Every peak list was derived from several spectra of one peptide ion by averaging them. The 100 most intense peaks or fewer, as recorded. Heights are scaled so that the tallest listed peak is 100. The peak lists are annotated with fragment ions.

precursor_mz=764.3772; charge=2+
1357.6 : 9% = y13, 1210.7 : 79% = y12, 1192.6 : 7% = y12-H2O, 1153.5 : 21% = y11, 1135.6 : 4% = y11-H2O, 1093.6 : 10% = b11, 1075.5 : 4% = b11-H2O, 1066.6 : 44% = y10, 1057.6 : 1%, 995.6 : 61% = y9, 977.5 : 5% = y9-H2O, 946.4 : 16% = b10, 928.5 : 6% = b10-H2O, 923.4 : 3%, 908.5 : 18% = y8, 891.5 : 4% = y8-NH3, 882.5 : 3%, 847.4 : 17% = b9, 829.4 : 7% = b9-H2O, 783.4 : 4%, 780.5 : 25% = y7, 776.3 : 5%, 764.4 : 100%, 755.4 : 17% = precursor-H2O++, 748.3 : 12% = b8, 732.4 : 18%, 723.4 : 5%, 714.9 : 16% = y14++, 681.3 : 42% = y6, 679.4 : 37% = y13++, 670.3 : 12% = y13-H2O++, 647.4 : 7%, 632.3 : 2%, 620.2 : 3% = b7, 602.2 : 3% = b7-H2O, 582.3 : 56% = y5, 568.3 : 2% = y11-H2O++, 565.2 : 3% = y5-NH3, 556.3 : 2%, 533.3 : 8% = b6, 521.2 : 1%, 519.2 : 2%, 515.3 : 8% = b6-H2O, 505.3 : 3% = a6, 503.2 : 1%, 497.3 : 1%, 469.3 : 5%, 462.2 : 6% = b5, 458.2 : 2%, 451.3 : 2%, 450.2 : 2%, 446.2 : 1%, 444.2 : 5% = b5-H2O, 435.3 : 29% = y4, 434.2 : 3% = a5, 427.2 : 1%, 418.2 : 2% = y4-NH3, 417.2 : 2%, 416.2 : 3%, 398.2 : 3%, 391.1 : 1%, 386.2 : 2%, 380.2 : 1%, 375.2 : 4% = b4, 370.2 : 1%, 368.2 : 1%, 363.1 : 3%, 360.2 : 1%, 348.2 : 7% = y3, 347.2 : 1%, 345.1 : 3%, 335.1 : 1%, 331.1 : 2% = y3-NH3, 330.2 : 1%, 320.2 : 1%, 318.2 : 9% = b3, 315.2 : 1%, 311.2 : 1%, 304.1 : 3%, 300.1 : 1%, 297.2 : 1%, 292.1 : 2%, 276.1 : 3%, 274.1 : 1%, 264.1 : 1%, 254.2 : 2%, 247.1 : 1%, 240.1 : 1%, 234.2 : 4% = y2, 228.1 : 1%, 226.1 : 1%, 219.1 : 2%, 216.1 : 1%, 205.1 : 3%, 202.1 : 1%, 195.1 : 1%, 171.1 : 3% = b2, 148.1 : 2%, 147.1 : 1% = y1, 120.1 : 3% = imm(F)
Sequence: VAM[Oxidation]GSASQVVFSNSK [high, 99%]
Mods: oxidation on M3; Elemental formula: C64H106N18O23S; Calculated mass: 1526.7399 Da; Bonds covered: 14 of 14; Protein's organism: Rattus norvegicus; Order taken from the database: none

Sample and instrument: Biological source: Rattus norvegicus. Frag. method: CID. Fragments were measured at unit resolution, so match them within 0.5 m/z.